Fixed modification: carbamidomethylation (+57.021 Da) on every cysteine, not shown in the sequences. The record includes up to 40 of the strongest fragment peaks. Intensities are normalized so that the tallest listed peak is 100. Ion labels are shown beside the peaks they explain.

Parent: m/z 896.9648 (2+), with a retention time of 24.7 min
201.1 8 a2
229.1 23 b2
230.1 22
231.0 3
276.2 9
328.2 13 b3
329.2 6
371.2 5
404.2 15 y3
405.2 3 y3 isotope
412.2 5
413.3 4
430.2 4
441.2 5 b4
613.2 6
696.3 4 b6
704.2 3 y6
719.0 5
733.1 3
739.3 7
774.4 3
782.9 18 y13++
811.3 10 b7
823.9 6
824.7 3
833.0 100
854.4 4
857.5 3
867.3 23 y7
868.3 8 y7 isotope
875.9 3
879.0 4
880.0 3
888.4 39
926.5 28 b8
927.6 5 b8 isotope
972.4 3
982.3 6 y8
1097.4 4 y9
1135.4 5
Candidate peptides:
1. VEVIVRDDYGNETRK, probability 99%
Mods: none
Theoretical neutral mass: 1791.9115 Da
Share of listed intensity explained: 41%
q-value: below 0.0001
Species: Bacillus subtilis

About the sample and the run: Organism(s): Bacillus subtilis subsp. subtilis NCIB 3610 = ATCC 6051 = DSM 10. Recorded for this sample: strain: NCIB 3610; material: pellicle biofilm cells; time: 28 h. Cleavage enzyme: trypsin. These are HCD spectra. Fragment m/z values are accurate only to about 0.5.